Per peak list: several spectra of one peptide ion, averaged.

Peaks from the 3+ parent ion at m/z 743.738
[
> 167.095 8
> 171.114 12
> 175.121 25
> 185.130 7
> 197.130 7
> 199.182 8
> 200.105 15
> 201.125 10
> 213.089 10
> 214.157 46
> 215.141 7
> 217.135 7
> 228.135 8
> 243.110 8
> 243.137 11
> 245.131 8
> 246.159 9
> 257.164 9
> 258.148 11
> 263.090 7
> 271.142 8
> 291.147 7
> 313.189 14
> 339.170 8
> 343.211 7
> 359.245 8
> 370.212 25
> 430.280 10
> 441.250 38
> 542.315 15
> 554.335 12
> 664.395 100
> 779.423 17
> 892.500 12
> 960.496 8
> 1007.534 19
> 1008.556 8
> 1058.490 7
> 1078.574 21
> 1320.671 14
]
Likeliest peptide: [+57.0215]-IAQAIIELNQADLDPHALAR
Match confidence: 99%
Other possibilities: n/a
Mods: carbamidomethylation on the N-terminus
Elemental formula: C97H161N29O31
Bonds covered: 14 of 19
Protein: Fructose-1-phosphate phosphatase YqaB (yqaB, P77475)
Organism: Escherichia coli
Order not fixed by the main ion series: A2-Q3, I6-L8, N9-Q10, P15-H16
Labelled peaks: b_1+ = 171.114 | y_1+ = 175.121 | internal-AI = 185.130 | internal-AQ = 200.105 | internal-DP = 213.089 | a_2+ = 214.157 | internal-IE-CO = 215.141 | internal-LN = 228.135 | internal-NQ = 243.110 | internal-IE = 243.137 | y_2+ = 246.159 | internal-AQA = 271.142 | internal-QAI = 313.189 | y_3+ = 359.245 | b_3+ = 370.212 | y_4+ = 430.280 | b_4+ = 441.250 | b_5+ = 554.335 | y_6+ = 664.395 | y_7+ = 779.423 | y_8+ = 892.500 | y_9+ = 1007.534 | y_10+ = 1078.574 | y_12+ = 1320.671

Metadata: organism=Escherichia coli. Precursor fragmentation: HCD.